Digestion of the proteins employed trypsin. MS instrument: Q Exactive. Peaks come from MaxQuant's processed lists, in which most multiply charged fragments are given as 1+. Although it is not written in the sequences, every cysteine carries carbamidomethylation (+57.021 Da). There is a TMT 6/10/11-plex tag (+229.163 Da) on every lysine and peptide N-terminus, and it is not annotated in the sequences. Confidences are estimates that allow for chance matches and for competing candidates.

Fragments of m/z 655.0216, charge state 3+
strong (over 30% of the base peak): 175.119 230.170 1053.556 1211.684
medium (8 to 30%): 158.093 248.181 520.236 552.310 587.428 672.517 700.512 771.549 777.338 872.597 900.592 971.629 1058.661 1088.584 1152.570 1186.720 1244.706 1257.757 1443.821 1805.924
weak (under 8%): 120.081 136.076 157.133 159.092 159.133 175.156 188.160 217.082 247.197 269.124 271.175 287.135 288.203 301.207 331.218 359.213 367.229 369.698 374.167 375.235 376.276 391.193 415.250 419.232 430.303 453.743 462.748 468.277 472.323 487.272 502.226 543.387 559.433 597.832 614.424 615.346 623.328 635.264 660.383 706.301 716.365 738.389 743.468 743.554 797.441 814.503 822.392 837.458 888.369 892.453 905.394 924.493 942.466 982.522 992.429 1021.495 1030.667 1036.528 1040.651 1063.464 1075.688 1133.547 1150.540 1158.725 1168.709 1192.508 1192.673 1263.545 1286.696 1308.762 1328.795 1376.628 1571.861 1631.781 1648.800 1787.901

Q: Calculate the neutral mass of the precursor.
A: The expression (m/z − 1.00728) × 3 evaluates to 1962.043 Da.

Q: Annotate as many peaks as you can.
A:
- y1-NH3, 158.093
- y1, 175.119
- cleaved tag, 230.170
- y2-NH3, 287.135
- y3-NH3, 374.167
- y3, 391.193
- y4-H2O, 502.226
- y4, 520.236
- a1, 559.433
- b1, 587.428
- y5, 635.264
- a2, 672.517
- b2, 700.512
- y6, 706.301
- a3, 743.554
- b3, 771.549
- y7, 777.338
- a4, 872.597
- y8-NH3, 888.369
- b4, 900.592
- y8, 905.394
- b5, 971.629
- y9, 992.429
- a6, 1030.667
- b6-H2O, 1040.651
- b6, 1058.661
- y10, 1063.464
- a7, 1158.725
- b7-H2O, 1168.709
- b7, 1186.720
- y11, 1192.508
- b8, 1257.757
- y12, 1263.545
- b9, 1328.795
- y13, 1376.628
- b10, 1443.821

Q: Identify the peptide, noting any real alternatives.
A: KLAEASQAADESER
Match confidence: confident, 99%

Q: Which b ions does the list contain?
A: b1, b2, b3, b4, b5, b6, b7, b8, b9 and b10.

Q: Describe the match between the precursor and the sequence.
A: +0.3 ppm, based on a calculated m/z of 655.0214.

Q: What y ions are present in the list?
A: y1, y3, y4, y5, y6, y7, y8, y9, y10, y11, y12 and y13.